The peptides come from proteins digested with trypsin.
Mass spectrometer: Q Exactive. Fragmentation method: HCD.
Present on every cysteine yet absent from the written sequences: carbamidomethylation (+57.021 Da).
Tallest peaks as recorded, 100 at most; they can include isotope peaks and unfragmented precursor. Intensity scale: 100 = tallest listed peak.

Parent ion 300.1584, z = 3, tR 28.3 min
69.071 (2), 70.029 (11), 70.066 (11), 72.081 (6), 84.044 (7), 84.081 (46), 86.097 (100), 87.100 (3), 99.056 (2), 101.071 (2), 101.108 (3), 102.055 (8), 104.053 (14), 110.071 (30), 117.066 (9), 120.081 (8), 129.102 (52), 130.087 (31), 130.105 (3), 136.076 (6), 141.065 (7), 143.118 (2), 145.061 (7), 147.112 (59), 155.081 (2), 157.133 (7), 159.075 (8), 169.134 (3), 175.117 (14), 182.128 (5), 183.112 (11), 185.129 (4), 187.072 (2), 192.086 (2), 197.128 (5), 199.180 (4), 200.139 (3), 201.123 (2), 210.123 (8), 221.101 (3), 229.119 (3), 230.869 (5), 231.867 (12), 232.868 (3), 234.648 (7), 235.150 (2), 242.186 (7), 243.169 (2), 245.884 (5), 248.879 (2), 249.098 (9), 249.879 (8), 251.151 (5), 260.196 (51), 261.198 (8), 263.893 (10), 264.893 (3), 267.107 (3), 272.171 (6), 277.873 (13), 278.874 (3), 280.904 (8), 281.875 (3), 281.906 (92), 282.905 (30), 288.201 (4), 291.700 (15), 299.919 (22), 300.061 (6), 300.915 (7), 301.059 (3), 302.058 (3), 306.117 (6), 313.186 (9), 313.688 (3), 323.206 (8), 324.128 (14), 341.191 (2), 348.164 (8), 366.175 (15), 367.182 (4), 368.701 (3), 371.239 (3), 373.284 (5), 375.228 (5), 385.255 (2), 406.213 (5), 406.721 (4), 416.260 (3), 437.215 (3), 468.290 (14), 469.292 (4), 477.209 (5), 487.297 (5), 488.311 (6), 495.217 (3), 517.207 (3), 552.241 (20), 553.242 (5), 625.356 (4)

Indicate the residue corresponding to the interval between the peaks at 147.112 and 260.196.
With a residue mass of 113.084, leucine or isoleucine (L/I) matches the gap of 113.084.

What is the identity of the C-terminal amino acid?
K, lysine.

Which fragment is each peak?
y1 (147.112), y2 (260.196), y3 (375.228), y4 (488.311), y5 (625.356), y5++ (313.186), y7++ (406.213), b2 (145.061), y1-H2O (129.102), y1-NH3 (130.087), y2-H2O (242.186), y2-NH3 (243.169), y6-H2O++ (368.701), a2 (117.066), internal GEH-H2O (306.117), internal GEH (324.128), internal HLD (366.175), internal GEHL (437.215), internal EHLD (495.217), imm E-H2O (84.044), imm K-NH3 (84.081), imm L/I (86.097), imm K (101.108), imm E (102.055), imm H (110.071), imm L/I isotope (87.100), y1-H2O isotope (130.105), y2 isotope (261.198), y5++ isotope (313.688), internal HLD isotope (367.182)

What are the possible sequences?
SGEHLDLK (99%)

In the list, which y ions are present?
y1, y2, y3, y4, y5 and y7.

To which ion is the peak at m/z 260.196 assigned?
For m/z 260.196, the assignment is y2: the last 2 residues (LK), charge 1+.

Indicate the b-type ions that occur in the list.
b2.

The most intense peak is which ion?
mz=86.097; ion=imm L/I; description=the immonium ion of leucine or isoleucine